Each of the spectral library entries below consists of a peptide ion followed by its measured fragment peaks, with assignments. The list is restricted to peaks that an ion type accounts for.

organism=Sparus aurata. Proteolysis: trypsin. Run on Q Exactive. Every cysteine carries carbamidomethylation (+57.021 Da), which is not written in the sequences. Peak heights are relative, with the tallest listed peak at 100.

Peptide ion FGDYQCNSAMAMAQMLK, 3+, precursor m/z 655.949
> 136.075   48 [Y immonium]
> 147.112   35 [y1]
> 260.197   42 [y2]
> 320.123   55 [b3]
> 331.142   41 [int MAQ]
> 391.237   68 [y3]
> 590.331   100 [y5]
> 721.372   53 [y6]
> 792.406   92 [y7]
> 923.456   46 [y8]
Match probability: 0.99

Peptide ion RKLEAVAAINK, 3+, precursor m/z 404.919
> 84.045   14 [E-H2O immonium]
> 84.081   53 [K-NH3 immonium]
> 86.097   100 [L/I immonium]
> 87.056   8 [N immonium]
> 102.055   6 [E immonium]
> 112.087   9 [R-NH3 immonium]
> 129.102   52 [y1-H2O]
> 130.086   20 [y1-NH3]
> 147.113   32 [y1]
> 190.642   5 [b3-H2O++]
> 242.149   5 [int AVA]
> 244.129   10 [y2-NH3]
> 261.155   25 [y2]
> 285.203   5 [b2]
> 374.239   11 [y3]
> 445.276   14 [y4]
> 516.314   27 [y5]
> 527.329   11 [b4]
> 570.371   9 [a5]
> 598.366   20 [b5]
> 615.384   5 [y6]
> 839.505   7 [b8]
Match probability: 0.99